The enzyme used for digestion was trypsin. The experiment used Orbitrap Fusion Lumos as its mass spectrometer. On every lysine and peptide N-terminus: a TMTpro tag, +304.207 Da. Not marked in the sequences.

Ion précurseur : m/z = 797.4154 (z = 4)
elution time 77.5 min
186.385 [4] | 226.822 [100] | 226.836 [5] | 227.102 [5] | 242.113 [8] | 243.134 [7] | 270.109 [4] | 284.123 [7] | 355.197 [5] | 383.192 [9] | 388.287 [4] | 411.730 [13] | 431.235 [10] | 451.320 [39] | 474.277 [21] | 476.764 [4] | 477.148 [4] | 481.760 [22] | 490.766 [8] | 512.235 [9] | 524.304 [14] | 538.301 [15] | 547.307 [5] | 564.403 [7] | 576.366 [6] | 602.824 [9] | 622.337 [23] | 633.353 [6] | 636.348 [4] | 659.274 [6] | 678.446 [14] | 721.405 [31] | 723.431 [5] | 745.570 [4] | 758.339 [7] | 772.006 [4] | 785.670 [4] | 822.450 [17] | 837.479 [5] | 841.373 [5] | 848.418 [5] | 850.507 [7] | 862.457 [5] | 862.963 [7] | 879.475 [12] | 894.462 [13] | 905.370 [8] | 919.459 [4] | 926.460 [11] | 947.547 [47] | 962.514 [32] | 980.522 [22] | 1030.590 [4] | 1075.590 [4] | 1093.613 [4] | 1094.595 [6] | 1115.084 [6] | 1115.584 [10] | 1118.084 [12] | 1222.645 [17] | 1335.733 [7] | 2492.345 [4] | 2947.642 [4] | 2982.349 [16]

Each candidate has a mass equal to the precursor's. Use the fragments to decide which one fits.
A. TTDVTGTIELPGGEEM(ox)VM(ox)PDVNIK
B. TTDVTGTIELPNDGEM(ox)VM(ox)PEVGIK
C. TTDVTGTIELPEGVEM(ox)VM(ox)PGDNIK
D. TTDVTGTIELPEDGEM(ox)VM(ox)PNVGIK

Answer: C (TTDVTGTIELPEGVEM(ox)VM(ox)PGDNIK). In terms of matched b and y ions, the counts are 12 for A, 12 for B, 14 for C and 11 for D.

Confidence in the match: confident, 99%
Annotated peaks:
227.102  PE internal
243.134  IE internal
270.109  PGD internal
284.123  PEG internal
383.192  PEGV internal
451.320  y1
474.277  y6²⁺
512.235  PEGVE internal
564.403  y2
622.337  b3
659.274  PEGVEM(ox) internal
678.446  y3
721.405  b4
822.450  b5
879.475  b6
894.462  y14-CH4SO²⁺
926.460  y14²⁺
947.547  y6
962.514  b7-H2O
980.522  b7
1030.590  y7-CH4SO
1075.590  b8-H2O
1093.613  b8
1222.645  b9
1335.733  b10